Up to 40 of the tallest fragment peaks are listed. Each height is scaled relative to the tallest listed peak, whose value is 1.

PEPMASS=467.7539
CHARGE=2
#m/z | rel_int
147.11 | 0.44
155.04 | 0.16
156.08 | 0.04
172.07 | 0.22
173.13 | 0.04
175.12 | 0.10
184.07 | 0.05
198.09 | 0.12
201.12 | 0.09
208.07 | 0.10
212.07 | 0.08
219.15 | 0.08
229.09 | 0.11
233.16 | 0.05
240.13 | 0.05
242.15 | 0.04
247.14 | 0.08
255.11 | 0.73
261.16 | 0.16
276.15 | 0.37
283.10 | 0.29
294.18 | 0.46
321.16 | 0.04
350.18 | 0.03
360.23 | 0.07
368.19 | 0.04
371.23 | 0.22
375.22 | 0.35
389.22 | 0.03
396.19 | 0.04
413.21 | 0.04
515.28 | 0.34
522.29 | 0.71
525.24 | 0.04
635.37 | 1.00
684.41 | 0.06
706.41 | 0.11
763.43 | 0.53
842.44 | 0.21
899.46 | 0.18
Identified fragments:
* 147.11 = y1
* 276.15 = y2
* 375.22 = y3
* 522.29 = y4
* 635.37 = y5
* 706.41 = y6
* 763.43 = y7
* 172.07 = b2
* 229.09 = b3
* 413.21 = b5
* 155.04 = b2-NH3
* 212.07 = b3-NH3
* 283.10 = b4-NH3
* 396.19 = b5-NH3
* 219.15 = int FV-CO
* 233.16 = int LF-CO
* 242.15 = int GAL
* 247.14 = int FV
* 261.16 = int LF
* 360.23 = int LFV
* 389.22 = int GALF
Candidate peptides:
* GNGALFVEK (very strong)
Modifications: none | Elemental formula: C42H67N11O13 | Calculated mass: 933.4920 Da | Explained intensity: 63% | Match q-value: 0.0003 | Organism: Homo sapiens | Precursor neutral mass: 933.493 Da | Peptide ends: one end was not made by the enzyme

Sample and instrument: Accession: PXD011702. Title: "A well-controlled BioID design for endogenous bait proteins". organism=Homo sapiens. Digestion protease: trypsin. Data acquired on Q Exactive. Multiply charged fragments may be listed at their singly charged m/z, since the data were charge-deconvoluted.